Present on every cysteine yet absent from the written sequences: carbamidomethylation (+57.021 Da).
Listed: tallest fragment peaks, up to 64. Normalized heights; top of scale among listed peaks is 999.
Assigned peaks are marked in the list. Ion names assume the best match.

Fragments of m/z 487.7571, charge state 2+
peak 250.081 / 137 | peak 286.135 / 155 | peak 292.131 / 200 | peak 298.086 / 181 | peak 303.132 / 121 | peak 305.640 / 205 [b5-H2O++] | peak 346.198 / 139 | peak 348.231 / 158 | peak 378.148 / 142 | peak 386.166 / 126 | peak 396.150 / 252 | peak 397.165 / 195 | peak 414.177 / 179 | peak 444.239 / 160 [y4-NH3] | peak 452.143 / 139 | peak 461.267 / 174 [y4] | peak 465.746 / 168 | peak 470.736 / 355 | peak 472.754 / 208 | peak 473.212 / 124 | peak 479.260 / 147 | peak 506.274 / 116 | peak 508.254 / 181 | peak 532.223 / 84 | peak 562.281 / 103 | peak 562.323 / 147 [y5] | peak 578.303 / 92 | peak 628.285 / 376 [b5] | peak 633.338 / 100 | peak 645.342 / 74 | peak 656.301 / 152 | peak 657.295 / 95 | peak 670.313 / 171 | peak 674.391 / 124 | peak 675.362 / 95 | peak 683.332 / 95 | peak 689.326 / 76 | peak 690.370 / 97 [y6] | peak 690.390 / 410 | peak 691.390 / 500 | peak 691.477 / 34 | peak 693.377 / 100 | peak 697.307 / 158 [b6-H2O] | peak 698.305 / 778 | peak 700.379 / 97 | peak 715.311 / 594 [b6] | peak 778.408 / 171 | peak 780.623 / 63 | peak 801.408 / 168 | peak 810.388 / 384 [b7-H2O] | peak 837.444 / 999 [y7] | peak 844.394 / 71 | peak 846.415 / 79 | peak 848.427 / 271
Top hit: HFQTNSLK [confident]
Mods: none | Chemical formula: C43H67N13O13 | Calculated mass: 973.4981 Da | Bond coverage: 6 of 7 | Observed mass: 973.500 Da | Order not shown by the fragments: L7-K8

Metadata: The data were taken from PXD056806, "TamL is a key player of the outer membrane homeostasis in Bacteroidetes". Species: Flavobacterium johnsoniae. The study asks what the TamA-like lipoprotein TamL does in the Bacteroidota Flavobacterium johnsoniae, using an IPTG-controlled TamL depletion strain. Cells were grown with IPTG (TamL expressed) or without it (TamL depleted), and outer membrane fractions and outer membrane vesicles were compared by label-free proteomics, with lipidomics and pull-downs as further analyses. The sample: medium: CYE medium. The proteins had been digested by trypsin. The experiment used timsTOF Pro as its mass spectrometer.